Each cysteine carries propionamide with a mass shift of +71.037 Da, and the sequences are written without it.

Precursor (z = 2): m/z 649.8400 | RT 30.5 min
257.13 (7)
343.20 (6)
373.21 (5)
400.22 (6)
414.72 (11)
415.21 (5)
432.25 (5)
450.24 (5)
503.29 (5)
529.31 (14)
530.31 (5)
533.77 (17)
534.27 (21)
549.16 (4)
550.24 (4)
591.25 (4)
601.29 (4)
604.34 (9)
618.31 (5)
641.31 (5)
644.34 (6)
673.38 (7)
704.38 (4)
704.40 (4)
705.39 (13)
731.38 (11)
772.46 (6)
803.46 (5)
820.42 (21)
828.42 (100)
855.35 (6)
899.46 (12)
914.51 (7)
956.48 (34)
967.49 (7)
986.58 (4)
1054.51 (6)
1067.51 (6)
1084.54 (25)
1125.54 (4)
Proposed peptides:
* TIQGAPSDSGPLR - 99%
Monoisotopic mass: 1297.6626 Da | Source protein: Amphiphysin (AMPH, P49418) | Organism: Homo sapiens | Order not fixed by the main ion series: T1-I2, S9-R13
Labelled peaks: 257.13 internal QGA, 343.20 b3, 400.22 b4, 414.72 y8++, 450.24 y9++, 529.31 y5, 533.77 y11-H2O++, 534.27 y11-H2O++ 13C, 644.34 y6, 731.38 y7, 828.42 y8, 899.46 y9, 956.48 y10, 1067.51 y11-NH3, 1084.54 y11

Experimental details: Source species: Homo sapiens. Recorded for this sample: material: cerebral cortex; clinical group: Alzheimer disease; extract: sarkosyl-insoluble fraction. The digest was prepared with trypsin. Spectra were acquired on timsTOF Pro.